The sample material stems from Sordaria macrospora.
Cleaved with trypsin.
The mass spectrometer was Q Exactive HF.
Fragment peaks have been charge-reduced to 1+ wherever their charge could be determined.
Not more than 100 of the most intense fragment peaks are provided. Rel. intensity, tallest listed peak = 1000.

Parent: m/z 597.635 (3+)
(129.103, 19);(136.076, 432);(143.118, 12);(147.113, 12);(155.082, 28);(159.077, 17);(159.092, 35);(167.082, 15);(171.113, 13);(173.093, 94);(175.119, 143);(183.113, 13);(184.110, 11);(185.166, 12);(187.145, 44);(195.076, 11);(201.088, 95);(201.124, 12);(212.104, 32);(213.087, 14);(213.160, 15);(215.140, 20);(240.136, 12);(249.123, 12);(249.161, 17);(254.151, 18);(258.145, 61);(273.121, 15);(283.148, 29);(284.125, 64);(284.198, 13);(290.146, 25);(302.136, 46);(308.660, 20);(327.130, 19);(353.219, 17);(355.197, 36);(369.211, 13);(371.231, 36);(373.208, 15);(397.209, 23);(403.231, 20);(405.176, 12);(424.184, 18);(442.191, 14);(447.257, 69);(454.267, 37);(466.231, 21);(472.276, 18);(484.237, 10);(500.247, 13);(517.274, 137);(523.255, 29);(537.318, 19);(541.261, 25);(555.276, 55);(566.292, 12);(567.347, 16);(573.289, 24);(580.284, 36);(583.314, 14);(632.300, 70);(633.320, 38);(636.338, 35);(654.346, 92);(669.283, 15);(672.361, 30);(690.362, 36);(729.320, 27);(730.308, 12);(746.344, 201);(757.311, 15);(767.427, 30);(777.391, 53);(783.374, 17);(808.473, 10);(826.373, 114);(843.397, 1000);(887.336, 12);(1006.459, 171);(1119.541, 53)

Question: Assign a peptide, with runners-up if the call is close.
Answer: AETISAVLYPNDNLDR [near certain]

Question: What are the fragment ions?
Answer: Imm-Y 136.076 | internal AV-28 143.118 | internal SA 159.077 | internal AV 171.113 | a_2 173.093 | y_1 175.119 | internal IS-18 183.113 | internal PN-28 184.110 | internal VL-28 185.166 | internal TI-28 187.145 | b_2 201.088 | internal IS 201.124 | internal PN 212.104 | internal VL 213.160 | internal TI 215.140 | internal SAV-18 240.136 | internal SAV 258.145 | y_2-17 273.121 | b_3-18 284.125 | internal AVL 284.198 | y_2 290.146 | b_3 302.136 | internal PND 327.130 | internal ISAV 371.231 | internal TISA 373.208 | b_4-18 397.209 | y_3 403.231 | b_5-18 484.237 | y_4-17 500.247 | y_4 517.274 | b_6-18 555.276 | b_6 573.289 | y_5 632.300 | b_7-18 654.346 | internal PNDNLD 669.283 | b_7 672.361 | y_6-17 729.320 | y_6 746.344 | b_8-18 767.427 | y_7-17 826.373 | y_7 843.397 | y_8 1006.459 | y_9 1119.541

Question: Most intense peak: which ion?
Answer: The m/z 843.397 peak is y_7, meaning the last 7 residues (PNDNLDR), charge 1+.

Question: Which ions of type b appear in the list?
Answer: b2, b3, b6 and b7.